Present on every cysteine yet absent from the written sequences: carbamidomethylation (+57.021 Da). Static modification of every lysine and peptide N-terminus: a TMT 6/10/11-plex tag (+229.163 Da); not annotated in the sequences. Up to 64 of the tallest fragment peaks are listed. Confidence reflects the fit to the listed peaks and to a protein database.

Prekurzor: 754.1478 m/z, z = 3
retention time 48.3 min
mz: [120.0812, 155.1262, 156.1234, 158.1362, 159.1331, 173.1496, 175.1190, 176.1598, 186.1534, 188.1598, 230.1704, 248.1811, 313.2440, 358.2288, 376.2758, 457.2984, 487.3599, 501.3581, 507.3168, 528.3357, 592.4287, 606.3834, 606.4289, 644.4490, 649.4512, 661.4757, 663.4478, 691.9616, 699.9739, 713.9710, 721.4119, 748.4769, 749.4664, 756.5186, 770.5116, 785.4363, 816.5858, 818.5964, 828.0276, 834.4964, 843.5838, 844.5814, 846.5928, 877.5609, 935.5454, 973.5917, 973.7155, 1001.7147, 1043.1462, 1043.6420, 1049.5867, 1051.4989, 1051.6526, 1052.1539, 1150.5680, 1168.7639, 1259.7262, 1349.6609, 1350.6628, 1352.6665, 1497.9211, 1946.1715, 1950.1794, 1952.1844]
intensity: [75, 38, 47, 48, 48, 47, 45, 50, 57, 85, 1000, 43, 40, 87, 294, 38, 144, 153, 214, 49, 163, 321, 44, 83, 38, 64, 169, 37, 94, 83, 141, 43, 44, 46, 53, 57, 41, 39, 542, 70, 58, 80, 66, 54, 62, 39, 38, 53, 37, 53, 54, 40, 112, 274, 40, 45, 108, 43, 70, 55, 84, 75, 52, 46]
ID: GKKPLNTLDVMK - 99%
Modified residues: only the fixed ones
Molecular formula: C91[13C]16H186N20[15N]4O25S
Precursor mass error: +2.5 ppm
Backbone bonds with an ion: 9 of 11
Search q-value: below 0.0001
Protein's organism: Mus musculus
Neutral mass: 2259.422 Da
Interpreted peaks: {"intact tag": 230.1704, "y1": 376.2758, "b3++": 501.3581, "y2": 507.3168, "y3": 606.3834, "b5++": 606.4289, "b2": 644.4490, "b6++": 663.4478, "b7++": 713.9710, "y4": 721.4119, "prec-NH3+++": 748.4769, "b8++": 770.5116, "b9++": 828.0276, "y5": 834.4964, "b10++": 877.5609, "y6": 935.5454, "a3": 973.7155, "b3": 1001.7147, "y7": 1049.5867, "y9": 1259.7262}

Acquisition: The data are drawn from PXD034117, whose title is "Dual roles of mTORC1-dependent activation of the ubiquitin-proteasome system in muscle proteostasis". Sample species: Mus musculus. Conditions of this sample: material: skeletal muscle. Digestion: trypsin. Spectra were acquired on Q Exactive HF.